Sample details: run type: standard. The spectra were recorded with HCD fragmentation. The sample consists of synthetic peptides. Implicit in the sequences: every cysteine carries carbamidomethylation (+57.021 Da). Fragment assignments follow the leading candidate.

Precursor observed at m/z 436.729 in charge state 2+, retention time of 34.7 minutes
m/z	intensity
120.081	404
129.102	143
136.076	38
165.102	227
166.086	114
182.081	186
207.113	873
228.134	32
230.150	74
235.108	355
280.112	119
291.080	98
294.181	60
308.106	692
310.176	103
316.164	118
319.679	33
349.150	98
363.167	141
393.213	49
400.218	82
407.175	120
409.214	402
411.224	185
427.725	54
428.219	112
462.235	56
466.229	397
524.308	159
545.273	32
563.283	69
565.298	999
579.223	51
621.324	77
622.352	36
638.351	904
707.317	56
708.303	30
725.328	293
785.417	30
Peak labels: 120.081 immonium F, 136.076 immonium Y, 182.081 y1, 207.113 a2, 228.134 int. NL, 230.150 int. TK, 235.108 b2, 310.176 y2, 319.679 y5++, 349.150 b3, 393.213 y6++, 411.224 y3, 427.725 precursor-H2O++, 428.219 precursor-NH3++, 462.235 b4, 524.308 y4, 545.273 b5-H2O, 563.283 b5, 621.324 y5-NH3, 638.351 y5, 785.417 y6
Assignment: SFNLTKY (99%)
Modified residues: none | Calculated monoisotopic mass: 871.4440 Da | Share of listed intensity explained: 48% | Neutral mass: 871.443 Da | Residues whose order the peaks leave open: none
Further peaks fit a co-eluting peptide: FCVGDKF, charge 2, m/z 436.70; its peaks: 166.086 y1, 294.181 y2, 308.106 b2, 407.175 b3, 466.229 y4, 565.298 y5, 579.223 b5, 707.317 b6, 725.328 y6